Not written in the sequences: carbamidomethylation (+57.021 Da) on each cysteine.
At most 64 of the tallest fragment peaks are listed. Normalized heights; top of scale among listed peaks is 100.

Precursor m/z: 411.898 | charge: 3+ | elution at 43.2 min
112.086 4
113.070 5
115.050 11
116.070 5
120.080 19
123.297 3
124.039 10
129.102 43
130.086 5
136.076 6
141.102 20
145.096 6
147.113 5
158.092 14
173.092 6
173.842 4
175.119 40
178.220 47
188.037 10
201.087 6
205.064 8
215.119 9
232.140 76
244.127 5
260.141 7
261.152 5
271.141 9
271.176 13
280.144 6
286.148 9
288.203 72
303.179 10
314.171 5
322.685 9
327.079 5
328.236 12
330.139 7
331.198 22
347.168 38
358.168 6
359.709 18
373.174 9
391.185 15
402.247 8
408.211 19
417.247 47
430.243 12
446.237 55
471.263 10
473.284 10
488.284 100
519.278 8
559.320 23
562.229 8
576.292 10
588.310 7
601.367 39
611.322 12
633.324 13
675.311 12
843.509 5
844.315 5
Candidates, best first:
1. KMMK(+114.04)IAEIR (0.99)
Elemental formula: C52H96N16O14S2
Matched intensity: 38%
Protein match: Coatomer subunit alpha (COPA, P53621)
Position in protein: 718-726
Observed mass: 1232.672 Da
Residues whose order the peaks leave open: K1-M2
Peak identities: imm(R-NH3) = 112.086; y1-NH3 = 158.092; y1 = 175.119; b2 = 260.141; y2-NH3 = 271.176; y2 = 288.203; IAE internal = 314.171; b3-H2O = 373.174; b3 = 391.185; y3 = 417.247; y4-NH3 = 471.263; y4 = 488.284; y5 = 601.367; b4 = 633.324; y6 = 843.509

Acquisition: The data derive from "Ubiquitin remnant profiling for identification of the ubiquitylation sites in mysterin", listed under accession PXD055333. The material is from Homo sapiens. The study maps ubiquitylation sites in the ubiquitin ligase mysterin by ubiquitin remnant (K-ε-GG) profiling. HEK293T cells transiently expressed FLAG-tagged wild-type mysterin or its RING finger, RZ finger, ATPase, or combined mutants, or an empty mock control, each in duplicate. The sample: strain: HEK293T; material: cells; genotype: mysterin RING finger mutant (H4014N) overexpression; extract: K-ε-GG ubiquitin remnant peptide enrichment. Enzymatic digestion was performed using trypsin. Acquisition: HCD on Orbitrap Fusion Lumos.